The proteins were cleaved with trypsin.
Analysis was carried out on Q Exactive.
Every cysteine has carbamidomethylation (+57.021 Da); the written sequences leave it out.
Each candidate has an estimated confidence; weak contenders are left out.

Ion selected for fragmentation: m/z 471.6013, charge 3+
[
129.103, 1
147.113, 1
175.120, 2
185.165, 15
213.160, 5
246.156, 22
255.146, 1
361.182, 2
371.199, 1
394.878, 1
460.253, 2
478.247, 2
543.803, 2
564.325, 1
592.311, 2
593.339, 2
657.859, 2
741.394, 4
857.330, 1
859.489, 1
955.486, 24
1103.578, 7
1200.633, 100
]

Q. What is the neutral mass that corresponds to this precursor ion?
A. 1411.782 Da, i.e. (m/z − 1.00728) × 3.

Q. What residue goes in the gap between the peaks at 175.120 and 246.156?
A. The gap comes to 71.036. The residue that fits is alanine (A), residue mass 71.037.

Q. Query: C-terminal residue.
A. Arginine, written R.

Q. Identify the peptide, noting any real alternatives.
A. LVPGRISTEVDAR [99%]

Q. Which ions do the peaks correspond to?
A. 175.120 is y1, 246.156 is y2, 361.182 is y3, 460.253 is y4, 1103.578 is y10, 1200.633 is y11, 213.160 is b2, 592.311 is y11-NH3++, 185.165 is a2

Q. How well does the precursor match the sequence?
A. Error +2.6 ppm vs. calculated m/z 471.6001.

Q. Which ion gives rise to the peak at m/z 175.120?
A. The peak at m/z 175.120 is assigned to y1, which represents the last residue (R), charge 1+.

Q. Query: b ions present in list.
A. b2.